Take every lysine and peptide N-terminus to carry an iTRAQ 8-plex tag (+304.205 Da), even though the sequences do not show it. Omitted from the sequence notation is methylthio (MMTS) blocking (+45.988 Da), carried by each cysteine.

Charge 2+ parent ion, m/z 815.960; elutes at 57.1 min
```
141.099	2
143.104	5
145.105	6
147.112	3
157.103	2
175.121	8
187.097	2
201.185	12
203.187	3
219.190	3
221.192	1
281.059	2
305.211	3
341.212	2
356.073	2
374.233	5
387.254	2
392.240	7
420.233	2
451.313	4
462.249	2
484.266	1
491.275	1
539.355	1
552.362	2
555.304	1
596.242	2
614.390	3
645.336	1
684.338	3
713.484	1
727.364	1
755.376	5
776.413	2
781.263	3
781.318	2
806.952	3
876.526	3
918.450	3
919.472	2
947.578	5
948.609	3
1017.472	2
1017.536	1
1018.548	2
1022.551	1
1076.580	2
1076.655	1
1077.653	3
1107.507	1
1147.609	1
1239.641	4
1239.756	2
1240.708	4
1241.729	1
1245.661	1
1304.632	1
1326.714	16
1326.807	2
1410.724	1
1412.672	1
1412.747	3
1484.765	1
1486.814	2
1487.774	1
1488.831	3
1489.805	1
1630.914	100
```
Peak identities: 175.121 y1+ +R, 614.390 y5+, 876.526 y7+ +YV, 947.578 y8+ +A, 392.240 b1+ +S, 555.304 b2+ +Y, 684.338 b3+ +E, 755.376 b4+ +A, 918.450 b5+ +Y, 1017.536 b6+ +V, 806.952 precursor-H2O++, 305.211 intact tag
Suggested sequence: SYEAYVLNIVR
Conf.: 0.90
Modifications: only the fixed ones
Molecular formula: C68[13C]7H119N18[15N]O21
Theoretical neutral mass: 1629.9033 Da
Intensity explained: 16%
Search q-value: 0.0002
Source protein: Sodium/potassium-transporting ATPase subunit beta-1 (ATP1B1, P05026)
Organism: Homo sapiens
Residues whose order the peaks leave open: L7-V10

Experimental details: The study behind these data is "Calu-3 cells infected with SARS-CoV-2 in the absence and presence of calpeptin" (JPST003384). Sample: Homo sapiens. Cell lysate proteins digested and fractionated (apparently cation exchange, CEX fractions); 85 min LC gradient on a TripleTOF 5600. Conditions of this sample: strain: Calu-3; material: cells. The proteins underwent trypsin digestion. Spectra from TripleTOF 5600.